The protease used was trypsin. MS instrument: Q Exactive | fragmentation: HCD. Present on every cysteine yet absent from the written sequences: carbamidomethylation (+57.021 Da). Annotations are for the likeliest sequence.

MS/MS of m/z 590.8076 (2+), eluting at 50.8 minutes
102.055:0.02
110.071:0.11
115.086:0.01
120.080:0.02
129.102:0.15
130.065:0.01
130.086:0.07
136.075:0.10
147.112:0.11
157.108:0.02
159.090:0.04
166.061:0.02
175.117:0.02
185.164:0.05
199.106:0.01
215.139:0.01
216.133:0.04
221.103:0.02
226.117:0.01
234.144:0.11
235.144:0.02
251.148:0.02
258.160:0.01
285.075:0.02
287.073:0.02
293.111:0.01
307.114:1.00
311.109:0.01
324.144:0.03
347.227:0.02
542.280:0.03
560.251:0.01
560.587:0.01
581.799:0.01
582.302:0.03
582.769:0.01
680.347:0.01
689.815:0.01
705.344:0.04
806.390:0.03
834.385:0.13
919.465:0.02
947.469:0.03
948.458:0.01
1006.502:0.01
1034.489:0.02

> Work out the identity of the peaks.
[(147.112, "y1 +K"), (234.144, "y2 +S"), (347.227, "y3 +L"), (542.280, "b4"), (705.344, "b5 +Y"), (834.385, "b6 +E"), (947.469, "b7 +L"), (129.102, "y1-H2O"), (130.086, "y1-NH3"), (216.133, "y2-H2O"), (1006.502, "y8-H2O"), (806.390, "a6"), (581.799, "precursor-H2O^2+"), (102.055, "E immonium"), (136.075, "Y immonium"), (159.090, "W immonium"), (235.144, "y2 13C")]

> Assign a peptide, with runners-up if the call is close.
1. RQWAYELSK (confidence 99%)